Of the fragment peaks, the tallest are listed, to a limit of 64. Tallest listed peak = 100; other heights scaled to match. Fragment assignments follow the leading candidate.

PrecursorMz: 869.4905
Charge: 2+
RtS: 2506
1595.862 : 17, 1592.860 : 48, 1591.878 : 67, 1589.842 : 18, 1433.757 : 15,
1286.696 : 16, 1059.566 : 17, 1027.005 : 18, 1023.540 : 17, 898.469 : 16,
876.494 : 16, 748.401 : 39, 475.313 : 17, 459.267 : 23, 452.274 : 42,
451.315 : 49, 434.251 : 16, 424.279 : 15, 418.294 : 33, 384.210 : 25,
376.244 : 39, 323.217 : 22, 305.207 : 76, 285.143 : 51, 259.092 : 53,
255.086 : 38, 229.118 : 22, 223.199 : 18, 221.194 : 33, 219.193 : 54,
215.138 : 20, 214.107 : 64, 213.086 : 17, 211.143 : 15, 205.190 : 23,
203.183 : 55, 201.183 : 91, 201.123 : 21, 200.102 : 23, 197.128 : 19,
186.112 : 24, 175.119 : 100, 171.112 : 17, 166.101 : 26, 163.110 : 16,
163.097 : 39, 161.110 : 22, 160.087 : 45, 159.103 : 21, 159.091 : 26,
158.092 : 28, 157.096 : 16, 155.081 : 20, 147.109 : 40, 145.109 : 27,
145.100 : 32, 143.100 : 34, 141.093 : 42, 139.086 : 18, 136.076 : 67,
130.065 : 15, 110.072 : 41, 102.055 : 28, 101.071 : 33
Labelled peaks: 101.071 -> immonium Q, 102.055 -> immonium E, 158.092 -> y1-NH3, 175.119 -> y1, 424.279 -> a1, 452.274 -> b1, 876.494 -> b6-H2O, 1023.540 -> b7, 1059.566 -> y11, 1286.696 -> y13
Top candidate: [iTRAQ8plex]-FVQAGSEVSALLGR
Confidence in the match: good, 90%
Other contenders: none
Mods: an iTRAQ 8-plex tag on the N-terminus | Elemental formula: C70[13C]7H128N21[15N]O23 | Calculated mass: 1736.9728 Da | Error: -3.6 ppm | Matched intensity: 15% | Bonds covered: 4 of 13 | Protein match: ATP synthase subunit beta (atpD, B0JFM7) | Position in protein: 267-280 | Protein's organism: Microcystis aeruginosa | Precursor neutral mass: 1736.966 Da | Order not fixed by the main ion series: V2-Q3, A4-E7, V8-G13

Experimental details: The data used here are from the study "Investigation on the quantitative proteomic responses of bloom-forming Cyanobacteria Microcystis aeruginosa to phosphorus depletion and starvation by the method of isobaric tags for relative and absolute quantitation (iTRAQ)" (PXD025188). The sample was obtained from Microcystis aeruginosa. Conditions of this sample: strain: FACHB-905; material: cells; medium: BG-11 with varied phosphorus; time: 7 days; mixed conditions: phosphorus 5.4 mg/L (2 replicates), 0.054 mg/L (3 replicates), 0 mg/L (3 replicates); fraction: SCX fraction 9. Peptides were produced with trypsin as the protease. Peptides were fragmented with HCD and the spectra were recorded on Q Exactive HF.